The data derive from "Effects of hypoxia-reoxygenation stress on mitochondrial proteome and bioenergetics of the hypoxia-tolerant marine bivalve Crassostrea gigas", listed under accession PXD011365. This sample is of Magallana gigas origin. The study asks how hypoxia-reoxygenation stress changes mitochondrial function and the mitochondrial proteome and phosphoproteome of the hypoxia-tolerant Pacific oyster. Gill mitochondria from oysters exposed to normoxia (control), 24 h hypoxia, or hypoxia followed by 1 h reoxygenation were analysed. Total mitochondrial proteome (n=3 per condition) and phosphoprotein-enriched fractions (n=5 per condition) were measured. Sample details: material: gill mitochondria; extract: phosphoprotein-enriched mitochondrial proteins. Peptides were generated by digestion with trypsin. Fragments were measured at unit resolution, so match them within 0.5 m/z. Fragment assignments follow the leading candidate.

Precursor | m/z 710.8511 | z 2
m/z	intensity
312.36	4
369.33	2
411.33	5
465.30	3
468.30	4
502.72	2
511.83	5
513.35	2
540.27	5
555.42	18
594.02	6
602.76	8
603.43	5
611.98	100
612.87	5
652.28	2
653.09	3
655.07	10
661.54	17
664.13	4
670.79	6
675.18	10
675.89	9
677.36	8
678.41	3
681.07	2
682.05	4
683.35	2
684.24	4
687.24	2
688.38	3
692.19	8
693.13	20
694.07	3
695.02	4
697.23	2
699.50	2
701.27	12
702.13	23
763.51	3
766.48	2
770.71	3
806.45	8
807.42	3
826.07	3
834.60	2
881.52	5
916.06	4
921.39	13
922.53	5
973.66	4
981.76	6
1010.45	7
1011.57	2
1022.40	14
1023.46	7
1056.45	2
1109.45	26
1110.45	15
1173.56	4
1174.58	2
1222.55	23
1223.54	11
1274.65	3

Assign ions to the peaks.
y3 (411.33), y4 (540.27), y5 (677.36), y6 (806.45), y7 (921.39), y8 (1022.40), y8++ (511.83), y9 (1109.45), y9++ (555.42), y10 (1222.55), y10++ (611.98), y11++ (661.54), b3 (312.36), b8 (881.52), b9 (1010.45), b10 (1173.56), b11 (1274.65), y10-H2O++ (602.76), prec-H2O++ (702.13), y5 M+1 (678.41), y6 M+1 (807.42), y7 M+1 (922.53), b9 M+1 (1011.57), y8 M+1 (1023.46), y9 M+1 (1110.45), b10 M+1 (1174.58), y10 M+1 (1223.54)

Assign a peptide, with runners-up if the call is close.
VVLSTDEHEYTK (prob. 0.99)

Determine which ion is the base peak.
m/z 611.98 is assigned as y10++, that is, the last 10 residues (LSTDEHEYTK), charge 2+.

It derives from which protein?
Sushi, von Willebrand factor type A, EGF and pentraxin domain-containing protein 1 (A0A8W8JQB4), residues 422 to 433; number of other genes with the same peptide: 2.

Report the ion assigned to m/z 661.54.
At m/z 661.54 the ion is y11++, which denotes the last 11 residues (VLSTDEHEYTK), charge 2+.